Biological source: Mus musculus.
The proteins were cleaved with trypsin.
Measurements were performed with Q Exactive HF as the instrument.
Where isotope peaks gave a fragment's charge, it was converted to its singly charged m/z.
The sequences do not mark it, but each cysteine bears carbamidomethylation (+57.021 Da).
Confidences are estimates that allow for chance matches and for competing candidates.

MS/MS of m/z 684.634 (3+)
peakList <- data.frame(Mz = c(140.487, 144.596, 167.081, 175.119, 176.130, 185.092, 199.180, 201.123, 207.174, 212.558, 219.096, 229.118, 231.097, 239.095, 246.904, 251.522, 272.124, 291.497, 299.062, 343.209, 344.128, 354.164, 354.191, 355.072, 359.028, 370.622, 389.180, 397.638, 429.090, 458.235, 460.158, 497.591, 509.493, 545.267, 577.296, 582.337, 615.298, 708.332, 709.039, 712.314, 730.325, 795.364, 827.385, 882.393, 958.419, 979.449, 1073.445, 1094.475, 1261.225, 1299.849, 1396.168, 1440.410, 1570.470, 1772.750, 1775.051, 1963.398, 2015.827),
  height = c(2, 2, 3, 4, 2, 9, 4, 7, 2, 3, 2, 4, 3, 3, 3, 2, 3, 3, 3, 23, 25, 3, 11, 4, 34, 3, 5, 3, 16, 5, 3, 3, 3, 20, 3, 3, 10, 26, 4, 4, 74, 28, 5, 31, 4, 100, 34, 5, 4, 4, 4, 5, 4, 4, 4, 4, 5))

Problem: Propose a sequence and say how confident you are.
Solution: KDEELDPMDPSSYSDAPR (prob. 0.99)

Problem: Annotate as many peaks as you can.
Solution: 175.119 (y1) | 343.209 (y3) | 458.235 (y4) | 545.267 (y5) | 708.332 (y6) | 795.364 (y7) | 882.393 (y8) | 979.449 (y9) | 1094.475 (y10) | 615.298 (b5) | 730.325 (b6) | 827.385 (b7) | 958.419 (b8) | 1073.445 (b9) | 389.180 (y7-H2O++) | 712.314 (b6-H2O) | 167.081 (int PS-H2O) | 185.092 (int PS) | 201.123 (int LD-CO) | 229.118 (int LD) | 272.124 (int PSS) | 344.128 (int DPM)

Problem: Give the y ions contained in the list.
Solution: y1, y3, y4, y5, y6, y7, y8, y9 and y10.

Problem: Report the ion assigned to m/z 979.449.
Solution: Assignment for m/z 979.449: y9, i.e. the last 9 residues (PSSYSDAPR), charge 1+.